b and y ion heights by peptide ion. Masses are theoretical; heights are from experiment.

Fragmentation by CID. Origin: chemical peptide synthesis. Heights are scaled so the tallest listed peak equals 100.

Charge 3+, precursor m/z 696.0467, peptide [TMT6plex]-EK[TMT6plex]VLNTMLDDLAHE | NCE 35
(285.119,11)[y2] (356.156,2)[y3] (358.739,1)[b2++] (359.213,1)[b1] (408.273,2)[b3++]
(464.815,5)[b4++] (469.241,4)[y4] (521.837,4)[b5++] (522.737,3)[y9++] (572.361,5)[b6++]
(584.267,5)[y5] (636.300,1)[y11++] (637.881,17)[b7++] (751.936,16)[b9++] (809.450,100)[b10++]
(812.378,2)[y7] (815.539,1)[b3] (864.464,1)[y13++] (865.992,29)[b11++] (901.510,90)[b12++]
(928.623,4)[b4] (943.419,1)[y8]

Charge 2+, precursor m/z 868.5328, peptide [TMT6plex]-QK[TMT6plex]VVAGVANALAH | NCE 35
(340.198,1)[y3] (411.235,1)[y4] (521.345,2)[b6++] (525.278,1)[y5] (570.879,11)[b7++]
(596.315,3)[y6] (606.397,6)[b8++] (663.419,32)[b9++] (689.922,3)[y12++] (698.937,100)[b10++]
(715.487,3)[b2] (752.405,3)[y8] (755.479,80)[b11++] (790.998,100)[b12++] (814.555,6)[b3]
(823.442,4)[y9] (913.624,8)[b4] (922.510,2)[y10] (984.661,6)[b5] (1041.682,2)[b6]
(1140.750,9)[b7] (1211.788,7)[b8] (1325.831,3)[b9] (1396.868,4)[b10] (1509.952,12)[b11]
(1580.989,15)[b12]

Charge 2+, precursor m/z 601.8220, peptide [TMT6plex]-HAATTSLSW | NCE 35
(205.097,15)[y1] (292.129,48)[y2] (305.679,4)[b4++] (356.203,8)[b5++] (367.229,4)[b1]
(399.719,13)[b6++] (405.213,6)[y3] (438.266,10)[b2] (456.261,15)[b7++] (492.245,11)[y4]
(499.777,100)[b8++] (509.303,31)[b3] (610.351,4)[b4] (694.341,4)[y6] (711.399,15)[b5]
(765.378,5)[y7] (798.431,15)[b6] (836.415,2)[y8] (911.515,46)[b7] (998.547,11)[b8]

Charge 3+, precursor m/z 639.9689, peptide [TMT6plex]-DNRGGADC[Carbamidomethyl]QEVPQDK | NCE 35
(244.129,2)[y4++] (262.140,6)[y2] (308.174,1)[b3++] (345.197,15)[b1] (390.198,1)[y3]
(400.714,1)[b6++] (422.214,3)[y7++] (458.228,34)[b7++] (459.240,21)[b2] (487.251,42)[y4]
(538.243,2)[b8++] (586.320,9)[y5] (595.261,1)[y10++] (602.272,10)[b9++] (623.772,1)[y11++]
(666.794,100)[b10++] (715.362,2)[y6] (716.328,100)[b11++] (764.854,2)[b12++] (787.355,19)[y14++]
(828.883,18)[b13++] (886.397,30)[b14++] (915.448,5)[b7] (1003.451,8)[y8] (1431.648,2)[b11]

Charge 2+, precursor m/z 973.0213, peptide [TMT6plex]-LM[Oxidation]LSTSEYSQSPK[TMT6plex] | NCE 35
(376.276,21)[y1] (473.328,43)[y2] (534.282,13)[y7++] (560.361,13)[y3] (671.838,2)[y10++]
(688.419,4)[y4] (690.406,2)[b4] (775.451,13)[y5] (801.898,4)[y12++] (878.485,100)[b6]
(938.514,19)[y6] (1007.528,9)[b7] (1067.557,6)[y7] (1170.591,6)[b8] (1255.637,9)[y9]
(1257.623,6)[b9] (1385.682,4)[b10] (1455.753,2)[y11] (1472.714,11)[b11] (1569.767,2)[b12]

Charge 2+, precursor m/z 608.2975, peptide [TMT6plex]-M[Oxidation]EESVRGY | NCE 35
(182.081,2)[y1] (239.103,14)[y2] (247.640,1)[y4++] (355.677,2)[y6++] (377.206,10)[b1]
(395.204,5)[y3] (489.250,100)[b6++] (506.248,31)[b2] (517.761,15)[b7++] (581.304,77)[y5]
(635.291,34)[b3] (710.347,49)[y6] (722.323,14)[b4] (821.391,25)[b5] (839.389,27)[y7]
(977.492,4)[b6]

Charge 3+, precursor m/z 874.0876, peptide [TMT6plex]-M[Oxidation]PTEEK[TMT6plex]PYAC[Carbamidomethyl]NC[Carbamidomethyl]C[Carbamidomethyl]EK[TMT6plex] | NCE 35
(376.276,8)[y1] (377.206,10)[b1] (505.318,2)[y2] (550.230,4)[y6++] (585.749,1)[y7++]
(595.828,9)[b6++] (665.349,6)[y3] (704.349,4)[b4] (715.807,12)[y9++] (725.886,5)[b8++]
(761.405,6)[b9++] (825.380,6)[y4] (833.391,8)[b5] (841.420,16)[b10++] (894.436,18)[y10++]
(898.442,3)[b11++] (939.423,5)[y5] (958.957,15)[y11++] (978.457,2)[b12++] (1023.478,6)[y12++]
(1058.472,1)[b13++] (1074.002,2)[y13++] (1099.453,11)[y6] (1122.994,100)[b14++] (1170.490,7)[y7]
(1190.649,3)[b6] (1333.554,1)[y8] (1430.606,17)[y9]

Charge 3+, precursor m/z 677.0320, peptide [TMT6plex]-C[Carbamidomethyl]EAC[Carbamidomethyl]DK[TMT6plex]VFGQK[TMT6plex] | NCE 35
(376.276,6)[y1] (390.201,4)[b1] (504.334,3)[y2] (519.243,8)[b2] (561.356,14)[y3]
(582.879,100)[y6++] (590.281,3)[b3] (611.802,17)[b6++] (640.392,3)[y7++] (661.336,16)[b7++]
(708.424,18)[y4] (720.408,7)[y8++] (734.870,12)[b8++] (750.311,2)[b4] (755.926,20)[y9++]
(763.381,6)[b9++] (807.493,7)[y5] (820.448,11)[y10++] (827.410,8)[b10++] (865.338,44)[b5]
(1164.750,2)[y6]

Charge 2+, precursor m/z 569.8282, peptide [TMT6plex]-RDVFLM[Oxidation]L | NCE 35
(279.137,12)[y2] (374.221,12)[b4++] (386.271,3)[b1] (392.221,7)[y3] (430.763,58)[b5++]
(501.298,42)[b2] (504.281,100)[b6++] (600.367,7)[b3] (638.358,11)[y5] (747.435,12)[b4]
(860.519,29)[b5] (1007.555,2)[b6]

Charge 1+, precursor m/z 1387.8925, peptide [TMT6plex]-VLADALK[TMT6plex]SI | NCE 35
(442.323,2)[b2] (513.360,3)[b3] (576.392,10)[y3] (628.387,32)[b4] (689.476,7)[y4]
(699.424,15)[b5] (760.513,47)[y5] (812.508,17)[b6] (875.540,10)[y6] (946.577,8)[y7]
(1059.661,18)[y8] (1169.766,100)[b7] (1256.798,36)[b8]

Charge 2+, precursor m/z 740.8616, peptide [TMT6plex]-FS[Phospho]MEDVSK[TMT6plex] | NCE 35
(376.276,56)[y1] (377.239,23)[b1] (463.308,36)[y2] (469.247,3)[y6++] (544.237,24)[b2]
(552.746,15)[y7++] (562.376,89)[y3] (675.277,10)[b3] (677.403,100)[y4] (804.320,18)[b4]
(806.446,21)[y5] (919.347,28)[b5] (937.486,65)[y6] (1018.415,16)[b6] (1104.485,17)[y7]
(1105.447,11)[b7]

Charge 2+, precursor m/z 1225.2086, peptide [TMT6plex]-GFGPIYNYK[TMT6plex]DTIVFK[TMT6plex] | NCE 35
(376.276,13)[y1] (434.260,10)[b2] (491.282,12)[b3] (523.344,40)[y2] (588.334,5)[b4]
(622.413,31)[y3] (654.918,2)[y7++] (701.418,25)[b5] (735.497,8)[y4] (736.450,6)[y8++]
(749.927,6)[b9++] (793.471,7)[y9++] (807.440,53)[b10++] (836.544,100)[y5] (857.964,21)[b11++]
(864.482,19)[b6] (875.003,16)[y10++] (914.506,33)[b12++] (931.545,2)[y11++] (951.571,21)[y6]
(964.040,33)[b13++] (978.525,25)[b7] (980.071,16)[y12++] (1008.582,36)[y13++] (1037.574,27)[b14++]
(1082.116,28)[y14++] (1141.588,18)[b8] (1308.829,21)[y7] (1471.892,21)[y8] (1498.846,15)[b9]
(1585.935,22)[y9] (1613.873,87)[b10] (1714.921,10)[b11] (1748.999,24)[y10] (1828.005,18)[b12]
(1862.083,2)[y11] (1927.073,26)[b13] (1959.135,7)[y12]